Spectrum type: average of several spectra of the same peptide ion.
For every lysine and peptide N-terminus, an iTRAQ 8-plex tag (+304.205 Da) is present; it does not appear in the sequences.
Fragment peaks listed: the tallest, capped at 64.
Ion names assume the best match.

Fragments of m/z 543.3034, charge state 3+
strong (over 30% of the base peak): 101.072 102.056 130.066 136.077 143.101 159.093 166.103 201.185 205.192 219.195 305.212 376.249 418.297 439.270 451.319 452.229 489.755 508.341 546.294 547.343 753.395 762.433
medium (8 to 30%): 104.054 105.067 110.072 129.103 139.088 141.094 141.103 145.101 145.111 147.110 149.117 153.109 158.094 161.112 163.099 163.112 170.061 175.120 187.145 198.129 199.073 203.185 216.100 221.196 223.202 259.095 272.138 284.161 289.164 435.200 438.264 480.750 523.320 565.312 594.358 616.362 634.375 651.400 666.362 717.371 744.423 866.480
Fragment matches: 175.120 = y1 +R, 289.164 = y3 +GG, 452.229 = y4 +Y, 565.312 = y5 +L, 666.362 = y6 +T, 753.395 = y7 +S, 866.480 = y8 +I, 418.297 = b1 +L, 547.343 = b2 +E, 634.375 = b3 +S, 762.433 = b4 +Q, 158.094 = y1-NH3, 272.138 = y3-NH3, 435.200 = y4-NH3, 616.362 = b3-H2O, 744.423 = b4-H2O, 101.072 = immonium Q, 102.056 = immonium E, 136.077 = immonium Y, 305.212 = intact tag
Leading candidate: LESQISTLYGGR
Certainty: secure
Also possible: none close
Chemical formula: C64[13C]7H118N19[15N]O23
Calculated mass: 1626.8884 Da
Organism: Escherichia coli
Stretches of unproven order: none

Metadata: Source organism: Escherichia coli. Fragmentation | HCD.